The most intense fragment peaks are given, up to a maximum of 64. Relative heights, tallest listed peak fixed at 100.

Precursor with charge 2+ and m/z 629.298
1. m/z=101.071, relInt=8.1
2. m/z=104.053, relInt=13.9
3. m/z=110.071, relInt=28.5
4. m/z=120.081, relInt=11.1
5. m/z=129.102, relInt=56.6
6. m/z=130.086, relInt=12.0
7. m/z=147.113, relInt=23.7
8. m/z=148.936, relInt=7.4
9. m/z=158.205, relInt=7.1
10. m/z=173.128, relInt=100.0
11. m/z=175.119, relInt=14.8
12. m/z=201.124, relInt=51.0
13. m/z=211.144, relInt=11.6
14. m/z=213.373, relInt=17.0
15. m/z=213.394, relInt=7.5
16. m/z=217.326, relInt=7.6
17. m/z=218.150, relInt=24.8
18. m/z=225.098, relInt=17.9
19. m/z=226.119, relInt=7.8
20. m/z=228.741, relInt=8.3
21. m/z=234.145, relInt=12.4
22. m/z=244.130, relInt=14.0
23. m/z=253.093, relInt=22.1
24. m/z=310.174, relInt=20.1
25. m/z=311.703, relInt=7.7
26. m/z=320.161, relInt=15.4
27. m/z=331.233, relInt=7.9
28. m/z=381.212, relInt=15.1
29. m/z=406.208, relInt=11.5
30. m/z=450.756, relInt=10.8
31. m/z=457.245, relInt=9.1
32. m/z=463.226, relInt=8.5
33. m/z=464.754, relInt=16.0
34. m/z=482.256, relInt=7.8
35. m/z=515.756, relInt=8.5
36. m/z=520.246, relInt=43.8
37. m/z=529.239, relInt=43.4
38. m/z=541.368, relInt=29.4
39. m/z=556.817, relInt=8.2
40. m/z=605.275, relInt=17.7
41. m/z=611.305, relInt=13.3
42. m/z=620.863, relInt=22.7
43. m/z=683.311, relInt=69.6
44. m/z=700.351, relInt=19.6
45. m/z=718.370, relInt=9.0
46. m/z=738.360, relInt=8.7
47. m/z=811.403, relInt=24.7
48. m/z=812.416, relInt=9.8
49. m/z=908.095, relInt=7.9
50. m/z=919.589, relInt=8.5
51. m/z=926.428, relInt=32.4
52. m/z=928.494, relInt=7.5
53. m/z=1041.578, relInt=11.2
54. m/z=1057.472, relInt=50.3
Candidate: TVMDKYGSSNR
Assignment confidence: firm
Lower-ranked matches: none in contention
Mods: none
Molecular formula: C51H84N16O19S
Matched intensity: 45%
Backbone bonds with an ion: 7 of 10
Stretches of unproven order: T1-V2, S8-N10
Ion assignments:
- 173.13: a2
- 683.31: y6
- 201.12: b2
- 1057.47: y9
- 520.25: y5
- 529.24: y9^2+
- 926.43: y8
- 811.40: y7
- 175.12: y1
- 244.13: int(DK)
- 104.05: imm M
- 406.21: y7^2+
- 463.23: y4
Looks chimeric with: HSDHKIPIIAK [z=2] - y1 147.11, y2 218.15, b2 225.10, y3 331.23, y5 541.37, b5 605.28, b8 928.49, b9 1041.58

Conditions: This one is from Maribacter sp. MAR_2009_72. Recorded for this sample: strain: MAR_2009_72 (DSM 29384); material: cells; medium: HaHa_100V with 0.3 g/L casamino acids; treatment: galactose; dose: 2 g/L; time: harvest at OD600 0.25. Peptides were generated by digestion with trypsin. Instrument: Q Exactive HF; fragmentation: HCD.